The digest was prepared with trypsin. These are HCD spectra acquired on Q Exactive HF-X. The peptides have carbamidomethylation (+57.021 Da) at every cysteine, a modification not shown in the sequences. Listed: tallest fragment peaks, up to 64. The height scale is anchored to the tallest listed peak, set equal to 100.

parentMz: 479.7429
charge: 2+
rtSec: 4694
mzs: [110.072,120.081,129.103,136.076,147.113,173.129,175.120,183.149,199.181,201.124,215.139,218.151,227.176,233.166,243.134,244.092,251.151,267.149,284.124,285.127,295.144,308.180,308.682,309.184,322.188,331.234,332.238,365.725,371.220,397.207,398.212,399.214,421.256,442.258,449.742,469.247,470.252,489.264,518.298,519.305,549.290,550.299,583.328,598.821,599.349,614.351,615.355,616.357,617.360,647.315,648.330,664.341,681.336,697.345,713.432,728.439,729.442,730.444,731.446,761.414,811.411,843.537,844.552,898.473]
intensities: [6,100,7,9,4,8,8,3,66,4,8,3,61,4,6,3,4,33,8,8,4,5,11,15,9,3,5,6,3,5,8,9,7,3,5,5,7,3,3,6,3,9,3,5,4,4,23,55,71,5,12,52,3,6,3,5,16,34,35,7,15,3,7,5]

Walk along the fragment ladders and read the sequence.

The neutral mass of the precursor (m/z 479.7429, 2+) is 957.471 Da.

y ions in order from the C-terminus, measured from water plus a proton (19.018):
y1 175.120: +156.102 = R
y2 322.188: +147.068 = F
y3 421.256: +99.068 = V
y4 550.299: +129.043 = E
y5 664.341: +114.042 = N
y6 811.411: +147.070 = F
Step from the final y ion to the whole peptide (MH+): 147.07 = F

Matched to FFNEVFR, 957.471 Da calc.

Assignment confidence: very strong
Peaks accounted for: imm. F at 120.081 | y5 at 664.341 | a2 at 267.149 | y6 at 811.411 | y2 at 322.188 | y4 at 550.299 | y1 at 175.120 | y3 at 421.256 | y5-NH3 at 647.315 | y6-H2O 2+ at 397.207 | b2 at 295.144